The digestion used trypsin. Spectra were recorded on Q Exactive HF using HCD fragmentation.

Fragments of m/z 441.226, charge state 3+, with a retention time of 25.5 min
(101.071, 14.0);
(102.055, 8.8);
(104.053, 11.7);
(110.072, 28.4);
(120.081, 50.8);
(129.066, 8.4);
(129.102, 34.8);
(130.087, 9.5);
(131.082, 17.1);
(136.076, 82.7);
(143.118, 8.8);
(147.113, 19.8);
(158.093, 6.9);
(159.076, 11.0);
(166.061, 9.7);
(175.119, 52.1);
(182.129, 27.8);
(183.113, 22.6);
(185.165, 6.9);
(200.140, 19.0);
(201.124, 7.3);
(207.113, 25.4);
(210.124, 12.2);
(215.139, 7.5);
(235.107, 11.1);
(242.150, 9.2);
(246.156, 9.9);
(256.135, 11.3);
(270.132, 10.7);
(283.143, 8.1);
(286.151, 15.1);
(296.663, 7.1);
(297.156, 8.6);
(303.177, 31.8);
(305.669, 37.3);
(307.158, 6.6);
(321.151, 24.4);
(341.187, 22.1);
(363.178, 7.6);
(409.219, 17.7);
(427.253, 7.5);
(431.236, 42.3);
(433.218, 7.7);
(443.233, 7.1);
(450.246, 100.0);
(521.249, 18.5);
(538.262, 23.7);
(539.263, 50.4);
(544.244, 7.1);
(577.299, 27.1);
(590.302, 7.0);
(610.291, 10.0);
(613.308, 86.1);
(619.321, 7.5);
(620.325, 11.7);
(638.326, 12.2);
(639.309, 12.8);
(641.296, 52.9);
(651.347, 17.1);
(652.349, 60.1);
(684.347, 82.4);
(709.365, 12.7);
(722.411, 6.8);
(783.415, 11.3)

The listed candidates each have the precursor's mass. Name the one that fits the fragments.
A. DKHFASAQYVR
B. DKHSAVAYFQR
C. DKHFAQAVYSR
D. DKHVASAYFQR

Candidate B, DKHSAVAYFQR. Matched ions (b and y): 1 for A, 11 for B, 1 for C and 8 for D.

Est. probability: 99%
Assigned peaks:
101.071  Imm-Q
110.072  Imm-H
120.081  Imm-F
131.082  int SA-CO
136.076  Imm-Y
158.093  y1-NH3
159.076  int SA
175.119  y1
207.113  int AY-CO
235.107  int AY
242.150  int AVA
270.132  b5^2
286.151  y2-NH3
303.177  y2
307.158  y4^2
363.178  b3-H2O
433.218  y3-NH3
450.246  y3
521.249  b5-H2O
539.263  b5
613.308  y4
638.326  b6
684.347  y5
709.365  b7
783.415  y6